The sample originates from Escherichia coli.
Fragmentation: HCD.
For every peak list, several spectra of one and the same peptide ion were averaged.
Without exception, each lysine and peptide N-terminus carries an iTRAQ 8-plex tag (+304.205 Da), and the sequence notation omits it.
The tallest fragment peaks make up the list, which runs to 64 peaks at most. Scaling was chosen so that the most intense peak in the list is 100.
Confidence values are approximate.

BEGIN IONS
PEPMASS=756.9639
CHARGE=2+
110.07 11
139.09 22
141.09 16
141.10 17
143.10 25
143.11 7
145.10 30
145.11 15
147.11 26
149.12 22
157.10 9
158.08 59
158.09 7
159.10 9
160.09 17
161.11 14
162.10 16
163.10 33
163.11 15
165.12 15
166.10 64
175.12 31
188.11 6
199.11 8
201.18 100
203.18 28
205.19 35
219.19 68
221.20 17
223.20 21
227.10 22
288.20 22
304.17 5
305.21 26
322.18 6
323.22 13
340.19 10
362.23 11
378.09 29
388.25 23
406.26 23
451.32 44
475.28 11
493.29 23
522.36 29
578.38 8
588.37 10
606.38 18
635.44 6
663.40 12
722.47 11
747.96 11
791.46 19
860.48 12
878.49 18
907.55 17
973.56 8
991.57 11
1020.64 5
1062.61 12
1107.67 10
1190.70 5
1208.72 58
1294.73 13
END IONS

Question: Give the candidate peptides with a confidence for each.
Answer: TSLGQSIAK
Assignment confidence: 99%

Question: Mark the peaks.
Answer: y1 at 451.32, y2 at 522.36, y3 at 635.44, y4 at 722.47, y6 at 907.55, y7 at 1020.64, y8 at 1107.67, b1 at 406.26, b2 at 493.29, b3 at 606.38, b4 at 663.40, b5 at 791.46, b6 at 878.49, b7 at 991.57, b8 at 1062.61, b2-H2O at 475.28, b3-H2O at 588.37, b6-H2O at 860.48, b7-H2O at 973.56, a3 at 578.38, prec-H2O^2 at 747.96, tag ion at 305.21

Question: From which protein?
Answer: Lon protease (lon, P0A9M0), residues 363 to 371.

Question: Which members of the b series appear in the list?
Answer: b1, b2, b3, b4, b5, b6, b7 and b8.

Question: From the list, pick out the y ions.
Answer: y1, y2, y3, y4, y6, y7 and y8.